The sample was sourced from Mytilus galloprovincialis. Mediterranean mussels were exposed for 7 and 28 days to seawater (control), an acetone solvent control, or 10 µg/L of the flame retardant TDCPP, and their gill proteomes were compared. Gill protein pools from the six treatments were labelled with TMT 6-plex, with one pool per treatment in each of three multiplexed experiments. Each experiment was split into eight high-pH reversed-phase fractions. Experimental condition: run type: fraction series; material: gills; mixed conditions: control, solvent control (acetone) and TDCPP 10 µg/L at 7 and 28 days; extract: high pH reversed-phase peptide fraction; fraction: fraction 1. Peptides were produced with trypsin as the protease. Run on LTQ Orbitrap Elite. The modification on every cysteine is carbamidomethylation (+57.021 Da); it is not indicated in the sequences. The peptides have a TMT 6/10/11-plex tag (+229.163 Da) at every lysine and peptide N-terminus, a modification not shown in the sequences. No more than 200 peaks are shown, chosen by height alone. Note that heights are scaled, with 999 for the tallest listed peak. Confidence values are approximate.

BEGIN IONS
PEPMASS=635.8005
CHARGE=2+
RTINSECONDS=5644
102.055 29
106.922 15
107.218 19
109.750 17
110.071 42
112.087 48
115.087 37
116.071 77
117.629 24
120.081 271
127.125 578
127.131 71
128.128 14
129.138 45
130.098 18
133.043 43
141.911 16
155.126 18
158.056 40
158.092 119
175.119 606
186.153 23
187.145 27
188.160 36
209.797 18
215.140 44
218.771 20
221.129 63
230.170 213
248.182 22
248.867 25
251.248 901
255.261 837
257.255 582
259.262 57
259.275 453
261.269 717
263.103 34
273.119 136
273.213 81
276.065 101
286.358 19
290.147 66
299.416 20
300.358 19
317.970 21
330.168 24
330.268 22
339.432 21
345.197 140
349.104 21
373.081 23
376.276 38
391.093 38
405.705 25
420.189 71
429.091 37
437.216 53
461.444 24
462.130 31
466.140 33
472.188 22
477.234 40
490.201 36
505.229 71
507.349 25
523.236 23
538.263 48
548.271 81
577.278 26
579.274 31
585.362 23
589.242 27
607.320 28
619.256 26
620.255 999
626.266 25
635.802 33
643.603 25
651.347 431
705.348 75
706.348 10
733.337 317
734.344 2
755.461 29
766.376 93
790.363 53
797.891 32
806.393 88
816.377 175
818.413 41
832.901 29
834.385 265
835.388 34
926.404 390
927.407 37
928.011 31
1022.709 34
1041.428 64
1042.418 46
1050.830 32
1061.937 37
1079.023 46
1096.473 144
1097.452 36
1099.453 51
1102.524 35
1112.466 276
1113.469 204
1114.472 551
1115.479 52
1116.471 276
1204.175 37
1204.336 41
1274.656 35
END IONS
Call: DCDLTFDR [very strong, 99%]
Elemental formula: C50[13C]4H84N13[15N]O19S; Theoretical neutral mass: 1269.5862 Da; Error: +0.2 ppm; Intensity explained: 44%; Source protein: Uncharacterized protein (MGAL_10B021685, A0A8B6E213); Precursor neutral mass: 1269.586 Da; Order not fixed by the main ion series: none
Assignments: 620.26 b3, 175.12 y1, 127.13 reporter ion, 651.35 y5, 926.40 y7, 733.34 b4, 120.08 Imm-F, 834.39 b5, 230.17 intact tag, 816.38 b5-H2O, 1096.47 b7, 345.20 b1, 273.12 y2-NH3, 158.09 y1-NH3, 766.38 y6, 806.39 a5, 705.35 a4, 127.13 reporter ion, 420.19 y3-NH3, 505.23 b2, 290.15 y2, 437.22 y3, 538.26 y4, 112.09 Imm-R-NH3, 129.14 reporter ion, 133.04 Imm-C(cam), 477.23 a2, 927.41 y7 iso1, 835.39 b5 iso1, 635.80 parent++, 330.17 int(DLT), 128.13 reporter ion, 706.35 a4 iso1, 734.34 b4 iso1